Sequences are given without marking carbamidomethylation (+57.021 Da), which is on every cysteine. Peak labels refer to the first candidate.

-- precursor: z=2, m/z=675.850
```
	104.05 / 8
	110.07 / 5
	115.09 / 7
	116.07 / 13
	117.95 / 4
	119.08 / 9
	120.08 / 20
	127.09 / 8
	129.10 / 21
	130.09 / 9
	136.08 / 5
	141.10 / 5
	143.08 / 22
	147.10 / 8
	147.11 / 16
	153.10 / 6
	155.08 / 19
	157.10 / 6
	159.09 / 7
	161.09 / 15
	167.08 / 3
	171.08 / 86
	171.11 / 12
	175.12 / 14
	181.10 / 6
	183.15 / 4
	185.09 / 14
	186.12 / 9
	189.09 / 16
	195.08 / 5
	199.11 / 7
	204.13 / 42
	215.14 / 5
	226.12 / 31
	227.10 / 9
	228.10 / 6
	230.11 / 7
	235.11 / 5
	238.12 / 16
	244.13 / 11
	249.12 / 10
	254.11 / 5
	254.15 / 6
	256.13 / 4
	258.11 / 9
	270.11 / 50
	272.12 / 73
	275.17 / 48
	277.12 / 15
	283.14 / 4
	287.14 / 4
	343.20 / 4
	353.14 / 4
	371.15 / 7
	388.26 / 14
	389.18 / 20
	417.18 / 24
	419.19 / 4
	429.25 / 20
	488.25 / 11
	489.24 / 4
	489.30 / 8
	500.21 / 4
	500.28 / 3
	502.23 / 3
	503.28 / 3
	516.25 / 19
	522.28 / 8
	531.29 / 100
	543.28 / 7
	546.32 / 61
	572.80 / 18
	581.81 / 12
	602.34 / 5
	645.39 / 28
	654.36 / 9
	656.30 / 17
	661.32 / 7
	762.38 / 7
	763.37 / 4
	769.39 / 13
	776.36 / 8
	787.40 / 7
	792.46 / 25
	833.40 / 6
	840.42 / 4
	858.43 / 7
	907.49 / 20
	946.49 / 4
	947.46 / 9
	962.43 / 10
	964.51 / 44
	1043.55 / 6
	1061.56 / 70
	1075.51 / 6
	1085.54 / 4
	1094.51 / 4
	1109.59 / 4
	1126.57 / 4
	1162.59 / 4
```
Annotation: F immonium 120.08; PG-CO internal 127.09; y1-H2O 129.10; y1-NH3 130.09; y1 147.11; PG internal 155.08; VG internal 157.10; a2 161.09; b2-H2O 171.08; TP-CO internal 171.11; TP-H2O internal 181.10; y2-H2O 186.12; b2 189.09; TP internal 199.11; y2 204.13; TI internal 215.14; TPG-H2O internal 238.12; TPG internal 256.13; PGD internal 270.11; b3-H2O 272.12; y3 275.17; GTIA internal 343.20; TPGD internal 371.15; y4 388.26; PGDF internal 417.18; GDFV internal 419.19; y5 489.30; PGDFV internal 516.25; y11-H2O++ 522.28; y11++ 531.29; y6 546.32; y12-H2O++ 572.80; y12++ 581.81; y7 645.39; y8 792.46; y9 907.49; y10-H2O 946.49; y10 964.51; y11-H2O 1043.55; y11 1061.56
Potential peptides: {"STTPGDFVGTIAGK": 0.99}
Modifications: none
Intensity explained: 67%
Bond coverage: 12 of 13
Species: Chlamydomonas reinhardtii
Measured neutral mass: 1349.685 Da
Residues whose order the peaks leave open: S1-T2

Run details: The specimen is from Chlamydomonas reinhardtii. Experimental condition: strain: 21gr (CC-1690, mt+); genotype: wild type; material: cilia. The protease used was trypsin. Instrument and fragmentation method: Q Exactive HF, HCD.